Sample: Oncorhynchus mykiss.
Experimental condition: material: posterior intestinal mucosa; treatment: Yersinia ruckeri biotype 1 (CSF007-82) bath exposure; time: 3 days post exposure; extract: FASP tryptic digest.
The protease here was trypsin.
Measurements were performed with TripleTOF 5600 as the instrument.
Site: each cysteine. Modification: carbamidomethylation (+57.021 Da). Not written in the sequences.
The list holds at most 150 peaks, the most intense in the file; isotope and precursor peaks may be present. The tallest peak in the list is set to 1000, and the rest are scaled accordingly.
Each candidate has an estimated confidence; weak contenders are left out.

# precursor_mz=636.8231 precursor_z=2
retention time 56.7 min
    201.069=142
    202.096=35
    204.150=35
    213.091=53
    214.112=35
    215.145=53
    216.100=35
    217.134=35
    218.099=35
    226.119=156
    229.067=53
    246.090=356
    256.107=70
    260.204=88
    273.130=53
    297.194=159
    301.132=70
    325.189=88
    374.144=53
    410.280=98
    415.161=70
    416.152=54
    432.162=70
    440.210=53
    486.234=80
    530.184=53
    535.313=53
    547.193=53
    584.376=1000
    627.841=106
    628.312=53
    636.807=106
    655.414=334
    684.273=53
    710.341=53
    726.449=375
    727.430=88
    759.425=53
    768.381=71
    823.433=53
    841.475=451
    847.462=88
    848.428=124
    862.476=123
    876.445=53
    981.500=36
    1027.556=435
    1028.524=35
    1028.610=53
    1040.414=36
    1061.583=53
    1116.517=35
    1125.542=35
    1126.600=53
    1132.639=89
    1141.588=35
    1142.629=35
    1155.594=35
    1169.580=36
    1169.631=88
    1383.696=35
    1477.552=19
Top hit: MNWDAAPGAVLK
How sure: 99%
Alternative assignments: -
Molecular formula: C57H89N15O16S; Monoisotopic mass: 1271.6332 Da; Precursor mass error: -1.3 ppm; Share of listed intensity explained: 53%; Bonds covered: 6 of 11; Neutral mass: 1271.632 Da
Ion assignments:
584.376  y6
655.414  y7
726.449  y8
841.475  y9
1027.556  y10
1141.588  y11
246.090  b2
547.193  b4
229.067  b2-NH3
218.099  a2
628.312  prec-NH3++
226.119  int(APG)
325.189  int(PGAV)
416.152  int(NWD)